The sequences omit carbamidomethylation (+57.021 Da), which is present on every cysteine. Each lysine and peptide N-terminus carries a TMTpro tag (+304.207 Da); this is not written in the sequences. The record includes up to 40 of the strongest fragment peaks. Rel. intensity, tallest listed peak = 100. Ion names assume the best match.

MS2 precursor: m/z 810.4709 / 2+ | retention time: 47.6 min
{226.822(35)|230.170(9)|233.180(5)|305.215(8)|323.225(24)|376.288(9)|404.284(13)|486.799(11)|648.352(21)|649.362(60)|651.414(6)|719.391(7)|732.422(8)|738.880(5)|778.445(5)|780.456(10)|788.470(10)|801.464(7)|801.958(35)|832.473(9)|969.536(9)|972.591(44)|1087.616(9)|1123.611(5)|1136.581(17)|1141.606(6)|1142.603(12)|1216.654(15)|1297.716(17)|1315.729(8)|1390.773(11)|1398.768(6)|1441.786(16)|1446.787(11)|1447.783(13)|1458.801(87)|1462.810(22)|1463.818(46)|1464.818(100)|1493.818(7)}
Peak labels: {"cleaved tag": 305.215, "y6++": 486.799, "b4": 648.352, "y4": 788.470, "precursor-H2O++": 801.464, "precursor-NH3++": 801.958, "b6": 832.473, "b7": 969.536, "y6": 972.591}
Proposed peptide: NSAAIAHAEK
How sure: 80%
Other contenders: n/a

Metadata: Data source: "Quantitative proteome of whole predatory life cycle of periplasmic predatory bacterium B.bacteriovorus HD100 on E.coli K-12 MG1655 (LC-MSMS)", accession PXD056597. Origin (species): Bdellovibrio bacteriovorus HD100. Sample details: strain: HD100 and K-12 MG1655; material: cell pellet; genotype: wild type; medium: Ca/HEPES buffer. The peptides result from digestion with trypsin. MS/MS acquired on Orbitrap Fusion Lumos.